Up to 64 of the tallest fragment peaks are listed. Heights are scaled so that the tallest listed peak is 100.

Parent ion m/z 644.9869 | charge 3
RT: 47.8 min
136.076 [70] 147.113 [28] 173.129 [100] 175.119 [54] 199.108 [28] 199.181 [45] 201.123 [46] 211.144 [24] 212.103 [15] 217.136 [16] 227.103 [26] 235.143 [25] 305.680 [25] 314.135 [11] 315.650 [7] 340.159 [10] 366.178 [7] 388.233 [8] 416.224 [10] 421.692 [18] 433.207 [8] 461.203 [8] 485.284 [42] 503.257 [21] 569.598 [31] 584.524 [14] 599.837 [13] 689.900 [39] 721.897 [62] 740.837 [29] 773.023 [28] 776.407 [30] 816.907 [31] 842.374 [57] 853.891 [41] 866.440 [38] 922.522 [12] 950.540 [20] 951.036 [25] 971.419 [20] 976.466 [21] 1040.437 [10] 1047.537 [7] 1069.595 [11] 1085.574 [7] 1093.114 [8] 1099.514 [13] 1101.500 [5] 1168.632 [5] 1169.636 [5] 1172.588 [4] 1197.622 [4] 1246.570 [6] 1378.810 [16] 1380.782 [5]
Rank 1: ILPESFFKEPDSGSHSR
Confidence: confident
Precursor error: +0.6 ppm
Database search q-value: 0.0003
Species: Mus musculus
Measured neutral mass: 1931.939 Da
Residues whose order the peaks leave open: P3-E4, S5-F6, P10-D11, S12-S16
Assigned peaks: y1 = 175.119, y6^2 = 315.650, y8 = 842.374, y8^2 = 421.692, y9 = 971.419, y10 = 1099.514, y11 = 1246.570, y13^2 = 740.837, y15^2 = 853.891, y15^3 = 569.598, a2 = 199.181, int. PES = 314.135, int. PESF = 461.203

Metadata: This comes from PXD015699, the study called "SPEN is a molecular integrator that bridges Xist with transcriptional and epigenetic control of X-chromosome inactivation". In terms of species, the sample is from Mus musculus. Nuclear extracts from 50 million cells, sonication and Benzonase digestion, overnight GFP-trap magnetic agarose immunoprecipitation, five washes. Conditions of this sample: material: nuclear extract; extract: GFP-trap immunoprecipitate. Proteins were digested with trypsin. These are HCD spectra acquired on Q Exactive HF-X.